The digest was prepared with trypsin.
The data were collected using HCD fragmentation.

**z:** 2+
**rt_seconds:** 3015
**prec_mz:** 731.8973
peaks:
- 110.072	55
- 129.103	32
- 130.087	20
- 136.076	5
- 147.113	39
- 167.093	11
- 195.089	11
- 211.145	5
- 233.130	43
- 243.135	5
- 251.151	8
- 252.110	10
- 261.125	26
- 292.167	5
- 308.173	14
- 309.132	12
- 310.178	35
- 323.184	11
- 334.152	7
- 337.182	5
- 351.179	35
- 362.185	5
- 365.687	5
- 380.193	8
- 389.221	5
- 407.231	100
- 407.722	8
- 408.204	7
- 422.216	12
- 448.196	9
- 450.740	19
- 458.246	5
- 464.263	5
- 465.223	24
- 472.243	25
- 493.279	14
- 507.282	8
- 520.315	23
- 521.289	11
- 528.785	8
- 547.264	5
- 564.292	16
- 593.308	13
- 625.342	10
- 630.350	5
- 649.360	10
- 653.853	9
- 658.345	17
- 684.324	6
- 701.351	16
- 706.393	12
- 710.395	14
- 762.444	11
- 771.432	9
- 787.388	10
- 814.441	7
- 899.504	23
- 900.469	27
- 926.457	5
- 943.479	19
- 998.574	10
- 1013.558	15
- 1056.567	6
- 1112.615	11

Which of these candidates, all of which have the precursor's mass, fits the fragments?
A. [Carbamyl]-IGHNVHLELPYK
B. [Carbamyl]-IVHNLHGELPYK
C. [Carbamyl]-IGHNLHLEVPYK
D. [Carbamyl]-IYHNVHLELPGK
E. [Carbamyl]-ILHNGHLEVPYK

The answer is A.

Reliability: confident, 99%
Fragment assignments: 407.231 y3+; 110.072 Imm-H; 233.130 internal PY-CO; 147.113 y1+; 351.179 b3+; 310.178 y2+; 129.103 a1+; 261.125 internal PY; 472.243 b8++; 465.223 b4+; 520.315 y4+; 899.504 y7+; 130.087 y1-NH3+; 943.479 b8+; 701.351 b6+; 564.292 b5+; 493.279 internal HLEL; 309.132 internal GHN; 762.444 y6+; 195.089 internal GH; 167.093 internal GH-CO; 1112.615 y9+; 323.184 a3+; 625.342 y10++; 649.360 y5+; 998.574 y8+; 252.110 internal HN; 653.853 y11++; 448.196 b4-NH3+; 528.785 b9++; 407.722 b7++; 380.193 internal HLE; 251.151 internal HL; 814.441 b7+; 408.204 internal GHNV; 1056.567 b9+; 684.324 b6-NH3+; 211.145 internal LP; 389.221 y3-H2O+; 926.457 b8-NH3+; 136.076 Imm-Y; 362.185 internal HLE-H2O; 243.135 internal LE; 464.263 internal NVHL; 547.264 b5-NH3+; 292.167 y2-H2O+